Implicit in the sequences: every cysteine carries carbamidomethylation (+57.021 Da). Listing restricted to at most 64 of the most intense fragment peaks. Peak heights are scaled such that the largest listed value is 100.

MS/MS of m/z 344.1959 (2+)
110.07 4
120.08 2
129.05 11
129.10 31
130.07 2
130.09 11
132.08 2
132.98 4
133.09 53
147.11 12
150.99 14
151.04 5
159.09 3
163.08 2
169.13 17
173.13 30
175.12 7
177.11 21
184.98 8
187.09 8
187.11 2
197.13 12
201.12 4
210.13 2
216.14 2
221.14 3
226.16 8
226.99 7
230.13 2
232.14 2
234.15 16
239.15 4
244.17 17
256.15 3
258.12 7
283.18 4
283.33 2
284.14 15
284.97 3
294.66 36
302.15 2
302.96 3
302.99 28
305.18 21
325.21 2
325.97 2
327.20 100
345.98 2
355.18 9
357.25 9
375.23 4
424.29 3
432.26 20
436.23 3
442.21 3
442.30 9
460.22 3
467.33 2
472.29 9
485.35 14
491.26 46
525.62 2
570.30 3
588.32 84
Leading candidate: VPWASK (0.99)
PTMs: none
Calculated mass: 686.3752 Da
Intensity explained: 39%
Backbone bonds with an ion: 5 of 5
Matched peaks:
129.10 y1-H2O+
130.09 y1-NH3+
147.11 y1+
159.09 imm(W)
169.13 a2+
197.13 b2+
216.14 y2-H2O+
234.15 y2+
294.66 y5++
305.18 y3+
355.18 int PWA
436.23 b4-H2O+
442.21 int PWAS
491.26 y4+
570.30 y5-H2O+
588.32 y5+

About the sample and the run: Organism(s): Homo sapiens. Proteins were subjected to digestion with trypsin. The peptide ions were fragmented by HCD.